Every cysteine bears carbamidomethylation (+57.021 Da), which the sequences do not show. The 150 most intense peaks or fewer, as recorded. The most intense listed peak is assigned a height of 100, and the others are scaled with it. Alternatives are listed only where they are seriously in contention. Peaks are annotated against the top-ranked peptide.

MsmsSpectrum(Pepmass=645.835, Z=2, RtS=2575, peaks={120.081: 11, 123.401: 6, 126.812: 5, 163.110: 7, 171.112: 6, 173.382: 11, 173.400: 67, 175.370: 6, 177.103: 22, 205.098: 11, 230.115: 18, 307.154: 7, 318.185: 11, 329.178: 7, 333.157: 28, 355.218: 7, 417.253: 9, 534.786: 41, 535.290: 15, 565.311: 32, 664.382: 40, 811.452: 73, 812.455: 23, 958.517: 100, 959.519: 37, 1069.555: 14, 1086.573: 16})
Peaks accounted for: 565.311 is y4, 664.382 is y5, 811.452 is y6, 958.517 is y7, 1086.573 is y8, 205.098 is b2, 333.157 is b3, 1069.555 is y8-NH3, 177.103 is a2, 120.081 is imm(F), 812.455 is y6 13C, 959.519 is y7 13C
First choice: GFQFFVNLYR
Conf.: firm
Other candidates: none in contention
Formula: C64H87N15O14
Theoretical neutral mass: 1289.6557 Da
Explained intensity: 65%
Backbone bonds with an ion: 5 of 9
From protein: Multiple sugar-binding protein (msmE, A0A0D8FU92)
Location: 200-209
Protein's organism: Ferrimicrobium acidiphilum
Measured neutral mass: 1289.655 Da

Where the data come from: Organism(s): Ferrimicrobium acidiphilum DSM 19497. The sample: run type: fraction series; strain: DSM 19497; material: cells; fraction: basic reverse phase fraction 06. For digestion, trypsin was used. Spectra were acquired by HCD fragmentation; the instrument was Orbitrap Fusion.